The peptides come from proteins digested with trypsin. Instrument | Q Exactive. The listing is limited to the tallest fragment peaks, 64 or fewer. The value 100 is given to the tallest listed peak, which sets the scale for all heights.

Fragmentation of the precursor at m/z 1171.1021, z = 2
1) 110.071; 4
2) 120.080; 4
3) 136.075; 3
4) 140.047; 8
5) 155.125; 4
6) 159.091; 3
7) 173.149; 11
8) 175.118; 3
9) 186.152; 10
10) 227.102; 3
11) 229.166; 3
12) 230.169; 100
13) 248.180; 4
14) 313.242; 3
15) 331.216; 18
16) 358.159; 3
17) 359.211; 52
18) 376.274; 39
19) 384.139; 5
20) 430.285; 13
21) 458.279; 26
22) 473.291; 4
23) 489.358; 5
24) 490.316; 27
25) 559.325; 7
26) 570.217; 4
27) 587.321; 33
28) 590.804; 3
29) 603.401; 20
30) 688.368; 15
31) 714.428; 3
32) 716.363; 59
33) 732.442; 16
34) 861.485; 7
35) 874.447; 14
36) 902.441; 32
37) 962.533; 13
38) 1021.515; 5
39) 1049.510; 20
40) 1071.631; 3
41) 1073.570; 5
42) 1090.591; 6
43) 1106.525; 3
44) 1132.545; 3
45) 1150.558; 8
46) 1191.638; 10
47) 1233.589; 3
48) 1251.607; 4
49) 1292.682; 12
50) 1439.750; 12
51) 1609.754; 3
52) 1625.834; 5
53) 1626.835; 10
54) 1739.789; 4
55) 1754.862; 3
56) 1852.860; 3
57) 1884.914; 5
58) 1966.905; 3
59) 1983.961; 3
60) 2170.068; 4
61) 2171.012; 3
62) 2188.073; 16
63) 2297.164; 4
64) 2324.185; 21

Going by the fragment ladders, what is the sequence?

Precursor record: m/z 1171.1021 | charge 2+ | neutral mass 2340.190 Da.

Series: y; read from: C-terminus; start: water plus a proton (19.018):
y1 376.274: +357.256 = K(+229.16)
y2 490.316: +114.042 = N
y3 603.401: +113.085 = L/I
y4 732.442: +129.041 = E
y5 861.485: +129.043 = E
y6 962.533: +101.048 = T
y7 1090.591: +128.058 = Q
y8 1191.638: +101.047 = T
y9 1292.682: +101.044 = T
y10 1439.750: +147.068 = F
y11 1625.834: +186.084 = W
y12 1754.862: +129.028 = perhaps E
Last y ion to whole peptide (MH+): 586.33 = residues left unassigned

b ions, from the N-terminus, starting at a proton (1.007):
b1 359.211: +358.204 = E with the terminal +229.16
b2 458.279: +99.068 = V
b3 587.321: +129.042 = E
b4 716.363: +129.042 = perhaps E
b5 902.441: +186.078 = W
b6 1049.510: +147.069 = F
b7 1150.558: +101.048 = T
b8 1251.607: +101.049 = T
b ion 1609.754: +358.147 = residues left unassigned

Together the steps give [TMT6plex]-EVE[129.042]WFTTQTEELNK[TMT6plex], with each open stretch written as its mass. Mass does not tell L from I, so L stands for either.

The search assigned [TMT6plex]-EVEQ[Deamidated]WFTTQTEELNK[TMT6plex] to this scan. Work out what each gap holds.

The gap of 129.042 is Q[Deamidated], calculated 129.043.
Peptide mass: 2340.189 Da (calculated).

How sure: 99%
Assignments:
120.080  imm. F
159.091  imm. W
230.169  tag ion
331.216  a1
358.159  int(VEQ[Deamidated])
359.211  b1
376.274  y1
430.285  a2
458.279  b2
473.291  y2-17
490.316  y2
559.325  a3
587.321  b3
603.401  y3
688.368  a4
714.428  y4-18
716.363  b4
732.442  y4
861.485  y5
874.447  a5
902.441  b5
962.533  y6
1021.515  a6
1049.510  b6
1073.570  y7-17
1090.591  y7
1132.545  b7-18
1150.558  b7
1191.638  y8
1233.589  b8-18
1251.607  b8
1292.682  y9
1439.750  y10
1609.754  b11
1625.834  y11
1754.862  y12